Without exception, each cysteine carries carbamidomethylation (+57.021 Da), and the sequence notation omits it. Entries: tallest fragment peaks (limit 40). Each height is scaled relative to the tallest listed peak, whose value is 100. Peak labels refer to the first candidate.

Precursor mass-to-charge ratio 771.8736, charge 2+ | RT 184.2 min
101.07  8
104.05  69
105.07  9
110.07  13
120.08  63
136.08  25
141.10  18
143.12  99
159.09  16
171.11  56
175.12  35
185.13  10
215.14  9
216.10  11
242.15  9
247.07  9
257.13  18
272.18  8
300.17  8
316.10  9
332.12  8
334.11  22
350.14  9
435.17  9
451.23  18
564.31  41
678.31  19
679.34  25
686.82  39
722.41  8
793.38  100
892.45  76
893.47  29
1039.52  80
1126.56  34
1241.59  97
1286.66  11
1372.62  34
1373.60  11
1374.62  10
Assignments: 175.12 y1; 451.23 y3; 564.31 y4; 679.34 y5; 793.38 y6; 892.45 y7; 1039.52 y8; 1126.56 y9; 1241.59 y10; 1372.62 y11; 686.82 y11(2+); 171.11 b2; 678.31 y11-NH3(2+); 143.12 a2; 247.07 int. MN[Deamidated]; 316.10 int. MN[Deamidated]S-H2O; 332.12 int. N[Deamidated]SF-H2O; 334.11 int. MN[Deamidated]S; 350.14 int. N[Deamidated]SF; 104.05 M immonium; 120.08 F immonium
First choice: GIMN[Deamidated]SFVNDIFER
Confidence: 0.99
Mods: deamidation on N4
Formula: C68H103N17O22S
Theoretical neutral mass: 1541.7184 Da
Precursor error: +9.2 ppm
Share of listed intensity explained: 80%
Neutral mass: 1541.733 Da

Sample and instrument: The sample was taken from Homo sapiens. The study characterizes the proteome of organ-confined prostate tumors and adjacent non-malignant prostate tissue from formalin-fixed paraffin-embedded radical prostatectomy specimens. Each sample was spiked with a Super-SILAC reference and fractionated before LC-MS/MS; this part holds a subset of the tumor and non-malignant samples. Experimental condition: material: prostate tissue (FFPE radical prostatectomy); extract: whole cell protein extract, SAX fractionated; method: Super-SILAC spike-in reference, Q Exactive. Note that fragmentation was by HCD.